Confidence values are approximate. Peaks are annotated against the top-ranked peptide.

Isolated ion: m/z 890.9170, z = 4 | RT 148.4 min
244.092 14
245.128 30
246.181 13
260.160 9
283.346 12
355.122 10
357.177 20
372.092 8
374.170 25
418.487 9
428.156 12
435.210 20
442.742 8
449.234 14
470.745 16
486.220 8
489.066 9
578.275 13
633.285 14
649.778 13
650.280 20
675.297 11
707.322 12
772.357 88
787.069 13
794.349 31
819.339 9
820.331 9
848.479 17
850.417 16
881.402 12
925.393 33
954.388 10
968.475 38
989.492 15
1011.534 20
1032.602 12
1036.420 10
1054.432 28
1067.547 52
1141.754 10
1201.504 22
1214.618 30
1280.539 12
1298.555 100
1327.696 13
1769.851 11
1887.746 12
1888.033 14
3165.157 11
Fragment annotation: 449.234 (y4); 578.275 (y5); 707.322 (y6); 794.349 (y7); 925.393 (y8); 1054.432 (y9); 1201.504 (y10); 1298.555 (y11); 649.778 (y11 2+); 772.357 (b7); 435.210 (b8 2+); 968.475 (b9); 1067.547 (b10); 1214.618 (b11); 1327.696 (b12); 850.417 (b15 2+); 1036.420 (y9-H2O); 1280.539 (y11-H2O); 244.092 (internal EN); 245.128 (internal PF); 357.177 (internal LEN); 374.170 (internal PFE); 486.220 (internal LENE); 650.280 (y11 2+ isotope)
Matches:
1. SAIRDDNPVVFLENELMYGVPFEMSEESQSK, 0.99
Mods: none
Molecular formula: C155H238N38O54S2
Calculated mass: 3559.6487 Da
Share of listed intensity explained: 68%
Bonds covered: 15 of 30
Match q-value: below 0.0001

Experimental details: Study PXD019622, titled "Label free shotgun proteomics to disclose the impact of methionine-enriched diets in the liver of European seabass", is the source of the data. Organism: Dicentrarchus labrax. Recorded for this sample: material: liver; time: 85 days of feeding. The digest was prepared with trypsin. The peptides were measured on Q Exactive.